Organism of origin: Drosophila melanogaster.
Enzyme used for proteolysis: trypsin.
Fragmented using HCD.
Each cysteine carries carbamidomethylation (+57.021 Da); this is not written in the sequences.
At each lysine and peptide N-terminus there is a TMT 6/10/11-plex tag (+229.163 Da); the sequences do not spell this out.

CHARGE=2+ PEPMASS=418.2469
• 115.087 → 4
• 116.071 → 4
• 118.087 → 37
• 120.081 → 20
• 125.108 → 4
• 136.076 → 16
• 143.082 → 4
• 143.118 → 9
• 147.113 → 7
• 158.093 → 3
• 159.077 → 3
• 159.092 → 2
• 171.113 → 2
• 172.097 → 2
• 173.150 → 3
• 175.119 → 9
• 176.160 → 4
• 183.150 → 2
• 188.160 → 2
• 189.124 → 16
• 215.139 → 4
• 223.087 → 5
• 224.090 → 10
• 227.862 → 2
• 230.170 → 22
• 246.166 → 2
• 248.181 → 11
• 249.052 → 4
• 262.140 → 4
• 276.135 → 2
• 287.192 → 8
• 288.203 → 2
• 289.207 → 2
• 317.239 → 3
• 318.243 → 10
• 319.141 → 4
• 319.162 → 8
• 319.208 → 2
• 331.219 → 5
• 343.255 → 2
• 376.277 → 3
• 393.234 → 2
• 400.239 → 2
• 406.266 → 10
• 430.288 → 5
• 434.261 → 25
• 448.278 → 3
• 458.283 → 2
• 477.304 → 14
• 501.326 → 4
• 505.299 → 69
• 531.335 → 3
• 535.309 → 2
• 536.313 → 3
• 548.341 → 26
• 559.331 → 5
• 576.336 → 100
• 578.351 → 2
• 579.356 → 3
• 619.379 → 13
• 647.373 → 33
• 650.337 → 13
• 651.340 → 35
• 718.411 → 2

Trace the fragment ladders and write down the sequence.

With m/z 418.2469 and charge 2+, the precursor has a neutral mass of 834.479 Da.

Take a proton (1.007) as the start and read the b series from the N-terminus:
b1 287.192: +286.185 = G with the terminal +229.16
b2 434.261: +147.069 = F
b3 505.299: +71.038 = A
b4 576.336: +71.037 = A
b5 647.373: +71.037 = A
b6 718.411: +71.038 = A
Taking water and the last b ion from MH+ leaves 99.06 = V

The peptide GFAAAAV is the match, with a theoretical mass of 834.480 Da.

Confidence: confident
What each peak is: 115.087 is internal-AA-CO, 118.087 is y1, 120.081 is imm. F, 143.082 is internal-AA, 171.113 is y2-H2O, 189.124 is y2, 230.170 is tag ion, 287.192 is b1, 406.266 is a2, 434.261 is b2, 477.304 is a3, 505.299 is b3, 548.341 is a4, 576.336 is b4, 619.379 is a5, 647.373 is b5, 718.411 is b6